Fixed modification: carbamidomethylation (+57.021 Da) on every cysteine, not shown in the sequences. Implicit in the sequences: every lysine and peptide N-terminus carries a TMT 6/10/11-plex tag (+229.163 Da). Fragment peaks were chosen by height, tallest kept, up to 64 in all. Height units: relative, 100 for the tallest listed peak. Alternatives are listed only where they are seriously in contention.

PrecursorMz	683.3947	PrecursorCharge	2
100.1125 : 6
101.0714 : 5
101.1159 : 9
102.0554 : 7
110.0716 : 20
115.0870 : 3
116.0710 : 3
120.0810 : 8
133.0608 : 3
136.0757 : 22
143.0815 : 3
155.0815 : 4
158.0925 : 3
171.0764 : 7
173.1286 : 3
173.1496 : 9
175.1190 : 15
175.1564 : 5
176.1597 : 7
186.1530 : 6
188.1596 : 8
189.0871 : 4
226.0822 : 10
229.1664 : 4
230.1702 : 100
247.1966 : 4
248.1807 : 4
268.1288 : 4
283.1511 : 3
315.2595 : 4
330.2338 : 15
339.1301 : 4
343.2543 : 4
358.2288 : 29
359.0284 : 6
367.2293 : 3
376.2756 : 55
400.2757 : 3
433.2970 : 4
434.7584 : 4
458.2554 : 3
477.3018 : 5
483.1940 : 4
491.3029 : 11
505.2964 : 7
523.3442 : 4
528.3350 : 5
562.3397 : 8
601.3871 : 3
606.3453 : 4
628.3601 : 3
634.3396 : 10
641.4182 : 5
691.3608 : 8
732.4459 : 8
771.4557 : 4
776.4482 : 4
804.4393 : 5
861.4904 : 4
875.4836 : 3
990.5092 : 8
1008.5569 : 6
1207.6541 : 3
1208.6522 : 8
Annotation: {"y1 +K": 376.2756, "y2 +D": 491.3029, "y3 +A": 562.3397, "y5 +GL": 732.4459, "y6 +E": 861.4904, "y7 +F": 1008.5569, "b1 +Q": 358.2288, "b2 +F": 505.2964, "b3 +E": 634.3396, "b4 +G": 691.3608, "b5 +L": 804.4393, "b6 +A": 875.4836, "b7 +D": 990.5092, "a1": 330.2338, "a2": 477.3018, "a3": 606.3453, "a5": 776.4482, "imm Q": 101.0714, "imm E": 102.0554, "imm F": 120.0810, "tag ion": 230.1702}
Likeliest peptide: QFEGLADK (prob. 0.99)
Mods: only the fixed ones | Chemical formula: C56[13C]8H102N12[15N]2O18 | Calculated monoisotopic mass: 1364.7706 Da | Intensity explained: 56% | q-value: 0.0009 | Protein: Erlin-2 (ERLIN2, O94905) | Location: 315-322 | Taxon: Homo sapiens | Observed mass: 1364.775 Da | Residues the ladder does not order: none

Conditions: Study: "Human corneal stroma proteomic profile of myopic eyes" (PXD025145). The analysed material came from Homo sapiens. Cross-sectional case-control study comparing the corneal stroma proteome of eyes with low versus high myopia, using lenticules removed during small incision lenticule extraction surgery. Nine eyes per group were pooled into three mixtures per group, labelled with TMT and analysed together in one multiplex split into fractions; key proteins were validated by PRM. Recorded for this sample: run type: fraction series; material: corneal stroma tissue (surgical lenticule); clinical group: myopia; tmt channels: low myopia (3 pools) and high myopia (3 pools); fraction: fraction 5. Digested with trypsin. Precursors were fragmented using HCD; instrument: Q Exactive.